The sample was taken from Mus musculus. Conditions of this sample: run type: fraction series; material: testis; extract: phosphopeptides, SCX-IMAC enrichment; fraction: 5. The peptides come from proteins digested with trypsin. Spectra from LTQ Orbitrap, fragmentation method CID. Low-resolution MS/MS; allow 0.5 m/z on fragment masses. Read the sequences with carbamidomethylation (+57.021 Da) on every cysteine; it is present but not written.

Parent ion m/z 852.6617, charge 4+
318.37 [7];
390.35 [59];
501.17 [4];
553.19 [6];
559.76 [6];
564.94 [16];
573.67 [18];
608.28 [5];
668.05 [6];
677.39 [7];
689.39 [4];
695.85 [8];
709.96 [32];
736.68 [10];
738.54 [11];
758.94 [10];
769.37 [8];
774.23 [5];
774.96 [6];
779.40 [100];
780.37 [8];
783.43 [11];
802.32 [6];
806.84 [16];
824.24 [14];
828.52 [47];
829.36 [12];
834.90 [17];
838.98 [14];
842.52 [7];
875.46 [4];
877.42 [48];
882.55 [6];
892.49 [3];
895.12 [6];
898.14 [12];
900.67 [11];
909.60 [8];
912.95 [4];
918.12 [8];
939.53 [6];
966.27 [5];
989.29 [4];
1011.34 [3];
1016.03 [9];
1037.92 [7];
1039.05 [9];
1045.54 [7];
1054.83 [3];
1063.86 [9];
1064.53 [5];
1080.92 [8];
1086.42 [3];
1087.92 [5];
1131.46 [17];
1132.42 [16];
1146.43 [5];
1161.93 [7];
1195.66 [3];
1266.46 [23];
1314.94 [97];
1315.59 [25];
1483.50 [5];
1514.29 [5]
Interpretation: YSVHSIDTAATSTT[Phospho]PPGS[Phospho]PPPPPPLPEPPVLK 0.75; YSVHSIDTAATST[Phospho]TPPGS[Phospho]PPPPPPLPEPPVLK 0.15; YSVHSIDTAATS[Phospho]TTPPGS[Phospho]PPPPPPLPEPPVLK 0.05
Too few site-determining ions to place the modification firmly.
From protein: Death-inducer obliterator 1 (Dido1, Q8C9B9)
Taxon: Mus musculus
What each peak is, assuming the first: {"y7++": 390.35, "y5": 553.19, "b11++": 573.67, "b13++": 668.05, "y13++": 689.39, "y7": 779.40, "y7 iso1": 780.37, "b7": 802.32, "b15++ or b16-H3PO4++": 806.84, "precursor-H3PO4++++": 828.52, "b17-H3PO4++": 834.90, "y8": 892.49, "y18-H3PO4++": 898.14, "b19++": 1016.03, "y20-H3PO4++": 1039.05, "b10": 1045.54, "b21-H3PO4++": 1063.86, "y21++": 1131.46, "b11": 1146.43, "b25-H3PO4++": 1266.46, "b25++ or b26-H3PO4++": 1314.94}